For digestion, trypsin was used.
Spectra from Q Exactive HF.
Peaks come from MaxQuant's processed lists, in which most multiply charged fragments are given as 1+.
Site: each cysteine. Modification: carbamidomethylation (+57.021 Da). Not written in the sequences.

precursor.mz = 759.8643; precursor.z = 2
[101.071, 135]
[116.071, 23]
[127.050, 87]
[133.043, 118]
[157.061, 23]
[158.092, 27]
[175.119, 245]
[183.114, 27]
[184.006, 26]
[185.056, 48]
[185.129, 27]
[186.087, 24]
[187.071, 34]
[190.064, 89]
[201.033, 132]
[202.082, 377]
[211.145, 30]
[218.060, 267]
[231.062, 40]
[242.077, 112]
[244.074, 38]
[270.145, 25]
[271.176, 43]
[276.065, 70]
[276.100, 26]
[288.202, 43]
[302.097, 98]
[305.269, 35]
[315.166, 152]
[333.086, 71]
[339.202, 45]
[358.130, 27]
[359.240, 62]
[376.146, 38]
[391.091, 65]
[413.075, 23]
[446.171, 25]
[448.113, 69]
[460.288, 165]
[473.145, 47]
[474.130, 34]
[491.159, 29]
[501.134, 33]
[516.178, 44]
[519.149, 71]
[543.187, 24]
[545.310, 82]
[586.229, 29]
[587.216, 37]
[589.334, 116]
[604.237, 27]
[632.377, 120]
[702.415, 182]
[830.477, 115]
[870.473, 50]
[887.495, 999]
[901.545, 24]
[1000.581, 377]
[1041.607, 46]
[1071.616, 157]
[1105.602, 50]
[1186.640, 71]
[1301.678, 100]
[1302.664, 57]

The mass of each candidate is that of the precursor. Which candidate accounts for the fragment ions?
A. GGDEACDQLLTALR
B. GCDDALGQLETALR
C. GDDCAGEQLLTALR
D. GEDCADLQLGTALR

B

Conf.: high, 99%
Matched peaks: 101.071 imm Q | 133.043 imm C(cam) | 158.092 y1-NH3 | 175.119 y1 | 185.129 int AL | 186.087 int GQ | 187.071 int DA | 190.064 a2 | 218.060 b2 | 231.062 int DD | 271.176 y2-NH3 | 276.065 int CD | 288.202 y2 | 302.097 int DDA | 333.086 b3 | 359.240 y3 | 391.091 int CDD | 448.113 b4 | 460.288 y4 | 491.159 a5 | 519.149 b5 | 589.334 y5 | 702.415 y6 | 830.477 y7 | 870.473 y8-NH3 | 887.495 y8 | 1000.581 y9 | 1071.616 y10 | 1186.640 y11 | 1301.678 y12